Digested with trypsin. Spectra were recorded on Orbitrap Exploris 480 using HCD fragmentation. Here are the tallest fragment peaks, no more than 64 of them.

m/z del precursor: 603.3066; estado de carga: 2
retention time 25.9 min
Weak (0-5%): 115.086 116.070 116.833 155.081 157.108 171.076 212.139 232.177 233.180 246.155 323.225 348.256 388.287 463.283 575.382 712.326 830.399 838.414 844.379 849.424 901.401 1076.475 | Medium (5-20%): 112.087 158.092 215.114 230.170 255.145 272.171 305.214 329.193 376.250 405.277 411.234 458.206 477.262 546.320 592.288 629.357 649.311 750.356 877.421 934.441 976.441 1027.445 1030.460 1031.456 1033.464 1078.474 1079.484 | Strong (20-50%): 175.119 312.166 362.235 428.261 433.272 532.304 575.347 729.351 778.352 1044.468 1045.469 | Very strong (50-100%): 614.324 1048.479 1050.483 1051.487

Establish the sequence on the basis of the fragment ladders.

The precursor at m/z 603.3066 with charge 2+ has a neutral mass of 1204.599 Da.

We read the y series from the C-terminus, starting from water plus a proton (19.018):
y1 175.119: +156.101 = R
y2 272.171: +97.052 = P
y3 329.193: +57.022 = G
y4 428.261: +99.068 = V
y? 614.324: +186.063 = a gap, perhaps W, or A + D, or E + G
y? 729.351: +115.027 = D
y? 844.379: +115.028 = D
Step from the last y ion to MH+: 361.23 = G with the terminal +304.21

Start at 1.007 (a proton) and follow the b series from the N-terminus:
b1 362.235: +361.228 = G with the terminal +304.21
b2 477.262: +115.027 = D
b3 592.288: +115.026 = D
b4 649.311: +57.023 = G
b5 778.352: +129.041 = E
b6 877.421: +99.069 = V
b7 934.441: +57.020 = G
Remaining mass between the last b ion and MH+ - H2O: 253.15 = a gap, perhaps P + R

Matched to [TMTpro]-GDDGEVGPR, 1204.601 Da calc.

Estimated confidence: 0.99
Explained peaks:
- 614.324: y6
- 729.351: y7
- 778.352: b5
- 428.261: y4
- 175.119: y1
- 312.166: y3-NH3
- 362.235: b1
- 255.145: y2-NH3
- 592.288: b3
- 305.214: intact tag
- 934.441: b7
- 877.421: b6
- 477.262: b2
- 750.356: a5
- 329.193: y3
- 411.234: y4-NH3
- 649.311: b4
- 158.092: y1-NH3
- 112.087: imm(R-NH3)
- 272.171: y2
- 849.424: a6
- 844.379: y8
- 712.326: y7-NH3
- 157.108: y1-H2O